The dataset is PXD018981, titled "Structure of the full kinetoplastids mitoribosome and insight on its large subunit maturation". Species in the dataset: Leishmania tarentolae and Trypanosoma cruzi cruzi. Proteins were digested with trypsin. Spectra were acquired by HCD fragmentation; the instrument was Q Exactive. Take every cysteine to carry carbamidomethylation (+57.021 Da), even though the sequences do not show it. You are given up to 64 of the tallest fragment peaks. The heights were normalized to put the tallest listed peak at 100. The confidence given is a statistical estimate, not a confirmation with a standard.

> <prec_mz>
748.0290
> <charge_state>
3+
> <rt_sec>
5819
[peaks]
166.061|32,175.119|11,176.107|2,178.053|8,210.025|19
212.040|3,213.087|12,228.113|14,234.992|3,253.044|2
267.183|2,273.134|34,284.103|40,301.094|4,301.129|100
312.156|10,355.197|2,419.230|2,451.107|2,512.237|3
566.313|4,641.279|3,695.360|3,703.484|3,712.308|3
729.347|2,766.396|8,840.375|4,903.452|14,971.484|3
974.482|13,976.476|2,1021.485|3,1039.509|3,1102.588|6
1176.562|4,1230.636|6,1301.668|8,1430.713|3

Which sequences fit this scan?
YHPDVAEEAQKAHAEMLFR, probability 99%

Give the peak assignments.
y1: 175.119
y4: 566.313
y5: 695.360
y6: 766.396
y7: 903.452
y8: 974.482
y9: 1102.588
y10: 1230.636
y11: 1301.668
y12: 1430.713
y17++: 971.484
b2: 301.129
a2: 273.134
internal PD: 213.087
internal PDV: 312.156
internal PDVAE: 512.237
internal PDVAEE: 641.279

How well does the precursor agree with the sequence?
Computed m/z 748.0285, giving +0.7 ppm error.